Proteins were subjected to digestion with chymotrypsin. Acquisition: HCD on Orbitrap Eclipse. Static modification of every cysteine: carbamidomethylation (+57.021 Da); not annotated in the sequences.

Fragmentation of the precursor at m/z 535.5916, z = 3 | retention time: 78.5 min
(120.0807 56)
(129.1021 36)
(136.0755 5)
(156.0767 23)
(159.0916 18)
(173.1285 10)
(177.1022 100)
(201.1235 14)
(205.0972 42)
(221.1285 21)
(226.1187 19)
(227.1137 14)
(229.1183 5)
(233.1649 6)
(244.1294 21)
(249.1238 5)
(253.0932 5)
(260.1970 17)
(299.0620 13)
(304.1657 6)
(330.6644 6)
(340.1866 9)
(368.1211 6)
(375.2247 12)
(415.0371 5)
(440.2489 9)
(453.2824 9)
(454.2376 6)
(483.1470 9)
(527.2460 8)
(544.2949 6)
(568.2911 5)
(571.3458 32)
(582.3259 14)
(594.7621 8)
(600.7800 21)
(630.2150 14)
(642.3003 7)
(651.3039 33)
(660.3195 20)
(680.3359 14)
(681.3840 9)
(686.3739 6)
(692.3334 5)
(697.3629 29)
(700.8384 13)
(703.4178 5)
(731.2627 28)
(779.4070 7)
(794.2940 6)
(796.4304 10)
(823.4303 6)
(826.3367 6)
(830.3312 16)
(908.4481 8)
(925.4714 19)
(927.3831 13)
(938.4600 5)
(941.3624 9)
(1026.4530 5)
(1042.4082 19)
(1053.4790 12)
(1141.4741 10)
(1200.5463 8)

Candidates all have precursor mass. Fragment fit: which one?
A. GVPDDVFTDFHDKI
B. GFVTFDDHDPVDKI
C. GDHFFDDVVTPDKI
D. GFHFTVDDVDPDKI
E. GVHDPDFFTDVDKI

B, i.e. GFVTFDDHDPVDKI.

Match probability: 0.99
Peak annotations: {"imm. F": 120.08, "VT-CO internal": 173.13, "a2+": 177.10, "VT internal": 201.12, "b2+": 205.10, "TF-CO internal": 221.13, "DK internal": 244.13, "TF internal": 249.12, "DH internal": 253.09, "y2+": 260.20, "b3+": 304.17, "DDH internal": 368.12, "y3+": 375.22, "PVDK internal": 440.25, "DDHD internal": 483.15, "y9++": 527.25, "y5+": 571.35, "y10++": 600.78, "y11-H2O++": 642.30, "y11++": 651.30, "y6+": 686.37, "y12++": 700.84, "y7+": 823.43, "y8+": 938.46, "y9+": 1053.48, "y10+": 1200.55}